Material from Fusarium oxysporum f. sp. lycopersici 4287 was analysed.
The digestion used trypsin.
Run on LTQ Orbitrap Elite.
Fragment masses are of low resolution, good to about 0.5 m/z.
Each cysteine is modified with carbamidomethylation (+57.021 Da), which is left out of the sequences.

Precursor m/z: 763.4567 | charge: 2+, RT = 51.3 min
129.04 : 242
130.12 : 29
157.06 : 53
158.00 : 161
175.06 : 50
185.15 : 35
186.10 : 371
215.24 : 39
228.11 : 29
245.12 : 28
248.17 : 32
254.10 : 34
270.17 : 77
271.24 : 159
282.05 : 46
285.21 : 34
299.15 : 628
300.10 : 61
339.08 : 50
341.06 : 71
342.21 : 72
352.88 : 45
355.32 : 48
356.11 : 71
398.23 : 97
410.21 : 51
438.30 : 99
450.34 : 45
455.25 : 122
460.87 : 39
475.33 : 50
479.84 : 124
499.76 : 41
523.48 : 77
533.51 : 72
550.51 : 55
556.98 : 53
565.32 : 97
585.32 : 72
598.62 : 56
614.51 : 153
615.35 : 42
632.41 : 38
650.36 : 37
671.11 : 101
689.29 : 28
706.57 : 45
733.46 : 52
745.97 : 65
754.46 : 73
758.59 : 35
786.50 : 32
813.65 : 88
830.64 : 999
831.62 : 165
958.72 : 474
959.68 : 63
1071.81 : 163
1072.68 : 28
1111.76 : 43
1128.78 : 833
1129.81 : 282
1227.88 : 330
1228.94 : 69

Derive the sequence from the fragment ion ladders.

Converting the precursor at m/z 763.4567 (2+) to neutral mass gives 1524.899 Da.

y ions in order from the C-terminus, measured from water plus a proton (19.018):
y1 175.06: +156.04 = R
y? 533.51: +358.45 = residues left unassigned
y? 632.41: +98.90 = V
y? 733.46: +101.05 = T
y? 830.64: +97.18 = P
y? 958.72: +128.08 = K/Q
y? 1071.81: +113.09 = L/I
y? 1128.78: +56.97 = G
y? 1227.88: +99.10 = V
Last y ion to whole peptide (MH+): 298.03 = residues left unassigned

Start at 1.007 (a proton) and follow the b series from the N-terminus:
b2 186.10: +185.09 = possibly A + N, or G + K/Q
b3 299.15: +113.05 = L/I
b4 398.23: +99.08 = V
b5 455.25: +57.02 = G

Together the steps give {185.09}LVGL(K/Q)PTV{358.45}R, with each open stretch written as its mass. L stands for leucine or isoleucine, which have the same mass.

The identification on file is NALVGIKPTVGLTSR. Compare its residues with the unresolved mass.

185.09: NA, 185.080 by calculation
358.45: GLTS, 358.185 by calculation
Total: 1524.899 Da calculated, 1524.899 Da from the precursor.

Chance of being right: 0.99
Explained peaks: 830.64 is y8, 1128.78 is y11, 299.15 is b3, 958.72 is y9, 186.10 is b2, 1227.88 is y12, 1129.81 is y11 iso1, 831.62 is y8 iso1, 1071.81 is y10, 158.00 is a2 or y1-NH3, 271.24 is a3, 614.51 is y6-H2O or y12++, 479.84 is y9++, 455.25 is b5, 671.11 is y13++, 438.30 is b5-NH3, 565.32 is y11++, 398.23 is b4, 813.65 is y8-NH3, 533.51 is y5, 1228.94 is y12 iso1, 959.68 is y9 iso1, 550.51 is b6-H2O, 733.46 is y7, 175.06 is y1, 706.57 is y14++, 1111.76 is y11-NH3, 632.41 is y6, 1072.68 is y10 iso1